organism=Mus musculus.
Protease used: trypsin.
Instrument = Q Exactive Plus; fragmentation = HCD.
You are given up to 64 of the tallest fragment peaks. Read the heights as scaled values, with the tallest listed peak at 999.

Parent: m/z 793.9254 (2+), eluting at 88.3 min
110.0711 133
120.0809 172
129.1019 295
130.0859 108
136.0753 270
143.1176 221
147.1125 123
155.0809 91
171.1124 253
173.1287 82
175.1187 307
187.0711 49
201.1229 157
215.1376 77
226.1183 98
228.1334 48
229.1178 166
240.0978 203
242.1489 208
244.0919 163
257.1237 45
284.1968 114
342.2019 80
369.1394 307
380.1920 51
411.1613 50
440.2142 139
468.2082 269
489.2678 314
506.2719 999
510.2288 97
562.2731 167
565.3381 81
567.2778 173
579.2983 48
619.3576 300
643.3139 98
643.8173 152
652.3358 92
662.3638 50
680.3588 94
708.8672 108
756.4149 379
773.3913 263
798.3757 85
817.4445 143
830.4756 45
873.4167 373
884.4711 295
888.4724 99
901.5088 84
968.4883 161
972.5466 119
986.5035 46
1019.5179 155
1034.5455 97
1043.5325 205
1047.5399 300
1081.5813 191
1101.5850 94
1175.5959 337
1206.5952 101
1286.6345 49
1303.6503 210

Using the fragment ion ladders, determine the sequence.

The 2+ precursor ion, m/z 793.9254, has neutral mass 1585.836 Da.

y ladder, starting at 19.018 for water plus a proton, read from the C-terminus:
y1 175.1187: +156.1009 = R
y(n) 506.2719: +331.1532 = a gap that this step does not resolve
y(n) 619.3576: +113.0857 = L/I
y(n) 756.4149: +137.0573 = H
y(n) 884.4711: +128.0562 = Q
y(n) 1047.5399: +163.0688 = Y
y(n) 1175.5959: +128.0560 = Q
y(n) 1303.6503: +128.0544 = Q
The last y ion falls 283.19 short of MH+, which corresponds to a gap that this step does not resolve

b ions in order from the N-terminus, measured from a proton (1.007):
b2 171.1124: +170.1051 = possibly A + V, or G + L/I
b3 284.1968: +113.0844 = L/I
b(n) 968.4883: +684.2915 = a gap that this step does not resolve
b(n) 1081.5813: +113.0930 = L/I

Sequence with mass gaps: <170.1051>LQQYQHL<331.1532>R. Any L could be I.

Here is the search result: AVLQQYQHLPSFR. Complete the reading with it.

- AV: calculated 170.106, observed 170.1051
- PSF: calculated 331.153, observed 331.1532
Total: 1585.837 Da calculated, 1585.836 Da from the precursor.

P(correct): 99%
Matched peaks:
| m/z | ion |
|---|---|
| 175.1187 | y1 +R |
| 506.2719 | y4 +PSF |
| 619.3576 | y5 +L |
| 756.4149 | y6 +H |
| 884.4711 | y7 +Q |
| 1047.5399 | y8 +Y |
| 1175.5959 | y9 +Q |
| 1303.6503 | y10 +Q |
| 652.3358 | y10++ |
| 708.8672 | y11++ +L |
| 171.1124 | b2 +AV |
| 284.1968 | b3 +L |
| 968.4883 | b8 |
| 1081.5813 | b9 +L |
| 579.2983 | y9-H2O++ |
| 1286.6345 | y10-NH3 |
| 643.3139 | y10-H2O++ |
| 643.8173 | y10-NH3++ |
| 143.1176 | a2 |
| 242.1489 | internal-LQ |
| 257.1237 | internal-QQ |
| 110.0711 | immonium H |
| 120.0809 | immonium F |
| 136.0753 | immonium Y |